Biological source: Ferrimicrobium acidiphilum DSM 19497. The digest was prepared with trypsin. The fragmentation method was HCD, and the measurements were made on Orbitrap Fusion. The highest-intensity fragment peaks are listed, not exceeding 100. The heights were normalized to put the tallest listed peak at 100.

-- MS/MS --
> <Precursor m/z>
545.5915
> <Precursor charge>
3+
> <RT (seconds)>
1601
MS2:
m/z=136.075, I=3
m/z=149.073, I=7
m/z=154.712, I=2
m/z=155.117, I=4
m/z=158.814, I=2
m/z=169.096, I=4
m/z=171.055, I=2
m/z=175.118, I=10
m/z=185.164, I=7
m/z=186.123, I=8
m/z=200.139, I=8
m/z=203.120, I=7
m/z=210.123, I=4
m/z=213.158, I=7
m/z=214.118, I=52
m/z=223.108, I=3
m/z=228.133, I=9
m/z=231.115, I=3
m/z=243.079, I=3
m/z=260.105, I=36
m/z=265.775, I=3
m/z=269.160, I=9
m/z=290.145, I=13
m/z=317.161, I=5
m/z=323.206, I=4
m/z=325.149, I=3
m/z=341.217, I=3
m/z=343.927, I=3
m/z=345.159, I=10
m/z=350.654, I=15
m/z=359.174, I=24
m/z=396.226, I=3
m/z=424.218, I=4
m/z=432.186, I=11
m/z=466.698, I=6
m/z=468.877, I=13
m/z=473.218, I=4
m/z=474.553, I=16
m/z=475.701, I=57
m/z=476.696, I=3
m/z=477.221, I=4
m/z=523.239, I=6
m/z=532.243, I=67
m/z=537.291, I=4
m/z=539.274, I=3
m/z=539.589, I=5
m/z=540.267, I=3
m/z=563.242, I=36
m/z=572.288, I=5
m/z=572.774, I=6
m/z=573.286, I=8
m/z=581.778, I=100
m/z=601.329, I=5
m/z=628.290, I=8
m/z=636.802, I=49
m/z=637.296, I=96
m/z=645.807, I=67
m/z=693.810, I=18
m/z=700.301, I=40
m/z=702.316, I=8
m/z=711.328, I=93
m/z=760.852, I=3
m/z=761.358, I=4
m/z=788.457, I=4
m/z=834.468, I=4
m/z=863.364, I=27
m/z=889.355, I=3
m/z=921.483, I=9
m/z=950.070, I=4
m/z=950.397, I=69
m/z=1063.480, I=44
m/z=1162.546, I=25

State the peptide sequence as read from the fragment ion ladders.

Precursor: m/z 545.5915; charge: 3+; neutral mass: 1633.753 Da.

Take water plus a proton (19.018) as the start and read the y series from the C-terminus:
y1 175.118: +156.100 = R
y2 290.145: +115.027 = D
y(n) 563.242: +273.097 = maybe C(+57.02) + L/I, or S + W; order not shown
y(n) 700.301: +137.059 = H
y(n) 863.364: +163.063 = Y
y(n) 950.397: +87.033 = S
y(n) 1063.480: +113.083 = L/I
y(n) 1162.546: +99.066 = V
Delta mass, final y ion to intact peptide (MH+): 472.21 = an unread stretch

Starting from a proton (1.007), the b series reads from the N-terminus:
b(n) 214.118: +213.111 = maybe G + R, or N + V; order not shown
b(n) 345.159: +131.041 = M
b(n) 473.218: +128.059 = Q
b(n) 572.288: +99.070 = V

These steps get as far as <gap 213.111>MQVLSYH<gap 273.097>DR, leaving the gaps open. I and L are not distinguished.

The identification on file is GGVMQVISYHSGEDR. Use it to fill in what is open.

The gap of 213.111 is GGV, calculated 213.111.
The gap of 273.097 is SGE, calculated 273.096.
Calculated mass 1633.752 Da; observed 1633.753 Da.

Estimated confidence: 0.99
Peak labels:
136.075 → immonium Y
175.118 → y1+
185.164 → int(VI-CO)
186.123 → a3+
200.139 → int(QV-CO)
203.120 → int(VM-CO)
213.158 → int(VI)
214.118 → b3+
228.133 → int(QV)
231.115 → int(VM)
260.105 → int(MQ)
290.145 → y2+
341.217 → int(QVI)
345.159 → b4+
350.654 → y6++
359.174 → int(VMQ)
432.186 → y7++
466.698 → y8-H2O++
473.218 → b5+
474.553 → y12+++
475.701 → y8++
523.239 → y9-H2O++
532.243 → y9++
539.589 → p-H2O+++
563.242 → y5+
572.288 → b6+
572.774 → y10-H2O++
581.778 → y10++
636.802 → y11-H2O++
637.296 → y11-NH3++
645.807 → y11++
700.301 → y6+
702.316 → y12-H2O++
711.328 → y12++
863.364 → y7+
950.397 → y8+
1063.480 → y9+
1162.546 → y10+